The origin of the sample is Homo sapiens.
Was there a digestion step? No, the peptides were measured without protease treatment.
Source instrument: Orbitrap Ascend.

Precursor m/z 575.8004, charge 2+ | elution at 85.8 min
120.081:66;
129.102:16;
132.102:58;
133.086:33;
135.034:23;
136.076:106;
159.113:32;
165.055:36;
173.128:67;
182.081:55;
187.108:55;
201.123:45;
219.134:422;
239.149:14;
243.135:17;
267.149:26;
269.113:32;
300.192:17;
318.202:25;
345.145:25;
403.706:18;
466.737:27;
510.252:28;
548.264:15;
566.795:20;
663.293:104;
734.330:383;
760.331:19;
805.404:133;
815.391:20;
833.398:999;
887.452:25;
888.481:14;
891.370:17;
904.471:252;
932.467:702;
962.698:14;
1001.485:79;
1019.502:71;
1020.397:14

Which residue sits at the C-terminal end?
Residue: leucine or isoleucine (L/I).

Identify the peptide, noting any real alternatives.
RPYMDAVVSL [0.99]

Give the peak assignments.
y1 = 132.102, imm Y = 136.076, int. VS-CO = 159.113, int. VS = 187.108, y2-H2O = 201.123, y2 = 219.134, y3-H2O = 300.192, y3 = 318.202, b8 2+ = 466.737, b9 2+ = 510.252, b4 = 548.264, prec-H2O 2+ = 566.795, b5 = 663.293, b6 = 734.330, a7 = 805.404, b7-H2O = 815.391, b7 = 833.398, a8 = 904.471, b8 = 932.467, b9-H2O = 1001.485, b9 = 1019.502

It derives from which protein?
Phosphatidylinositol 4-kinase alpha (PI4KA, P42356), residues 2028 to 2037.

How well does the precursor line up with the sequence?
From the calculated m/z, 575.7999, an error of +0.9 ppm follows.

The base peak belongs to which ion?
m/z 833.398 represents b7, namely the first 7 residues (RPYMDAV), charge 1+.

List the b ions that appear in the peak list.
b4, b5, b6, b7, b8 and b9.